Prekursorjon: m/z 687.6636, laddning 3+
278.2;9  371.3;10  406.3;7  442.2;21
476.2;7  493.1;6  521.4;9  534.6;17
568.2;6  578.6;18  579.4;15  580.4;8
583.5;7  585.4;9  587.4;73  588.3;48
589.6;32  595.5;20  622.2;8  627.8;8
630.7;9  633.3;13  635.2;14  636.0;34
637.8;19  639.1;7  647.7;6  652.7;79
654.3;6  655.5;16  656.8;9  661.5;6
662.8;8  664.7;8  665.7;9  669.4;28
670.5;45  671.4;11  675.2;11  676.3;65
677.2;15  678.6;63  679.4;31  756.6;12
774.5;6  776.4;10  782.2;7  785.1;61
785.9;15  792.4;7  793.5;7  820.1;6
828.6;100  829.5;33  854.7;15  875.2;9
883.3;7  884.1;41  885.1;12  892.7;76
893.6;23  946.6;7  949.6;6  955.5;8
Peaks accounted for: [(521.4, "y9++"), (585.4, "y10++"), (636.0, "y11++"), (756.6, "y13++"), (785.1, "y14++"), (828.6, "y15++"), (892.7, "y16++"), (595.5, "y16+++"), (949.6, "y17++"), (278.2, "b2+"), (406.3, "b3+"), (493.1, "b4+"), (476.2, "b4-NH3+"), (774.5, "b7-NH3+")]
Proposed peptides:
#1 YNQSGQLTQTIQHDNTGR (99%)
Precursor mass error: +0.9 ppm
Explained intensity: 28%
Bond coverage: 8 of 17
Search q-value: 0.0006
Precursor neutral mass: 2059.969 Da

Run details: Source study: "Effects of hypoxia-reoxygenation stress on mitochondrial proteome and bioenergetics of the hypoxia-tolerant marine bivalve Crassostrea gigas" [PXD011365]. Origin (species): Magallana gigas. Sample details: material: gill mitochondria; extract: phosphoprotein-enriched mitochondrial proteins. Protein cleavage by trypsin. Fragments were measured at unit resolution, so match them within 0.5 m/z.